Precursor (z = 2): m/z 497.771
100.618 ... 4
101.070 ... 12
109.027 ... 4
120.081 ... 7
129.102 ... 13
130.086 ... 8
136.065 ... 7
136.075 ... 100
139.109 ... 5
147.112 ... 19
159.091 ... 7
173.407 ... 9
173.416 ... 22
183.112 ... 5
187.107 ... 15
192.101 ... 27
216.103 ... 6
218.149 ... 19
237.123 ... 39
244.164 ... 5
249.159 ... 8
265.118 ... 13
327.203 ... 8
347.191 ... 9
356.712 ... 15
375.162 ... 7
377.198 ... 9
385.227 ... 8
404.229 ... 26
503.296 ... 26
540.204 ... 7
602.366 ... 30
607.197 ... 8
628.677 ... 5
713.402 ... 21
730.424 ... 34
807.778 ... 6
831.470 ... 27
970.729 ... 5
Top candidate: YTQVVWAK
Estimated confidence: 0.99
Competing matches: none
Modifications: none; Explained intensity: 68%; Bonds covered: 7 of 7; Protein match: Peptidase inhibitor 16 (PI16, Q6UXB8); Position in protein: 129-136; Neutral mass: 993.527 Da
Ions assigned:
* 101.070 = imm Q
* 129.102 = y1-H2O
* 130.086 = y1-NH3
* 136.075 = imm Y
* 147.112 = y1
* 159.091 = imm W
* 218.149 = y2
* 237.123 = a2
* 265.118 = b2
* 327.203 = internal QVV
* 375.162 = b3-H2O
* 404.229 = y3
* 503.296 = y4
* 602.366 = y5
* 713.402 = y6-NH3
* 730.424 = y6
* 831.470 = y7

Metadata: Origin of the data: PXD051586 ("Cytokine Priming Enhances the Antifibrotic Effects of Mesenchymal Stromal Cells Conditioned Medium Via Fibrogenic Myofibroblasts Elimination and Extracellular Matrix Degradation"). The sample derives from Homo sapiens. Sample conditions: strain: adipose-derived mesenchymal stromal cells; material: conditioned medium; treatment: none (resting); extract: proteins retained on 3 kDa filter. Cleaved with trypsin. Measured on Orbitrap Fusion.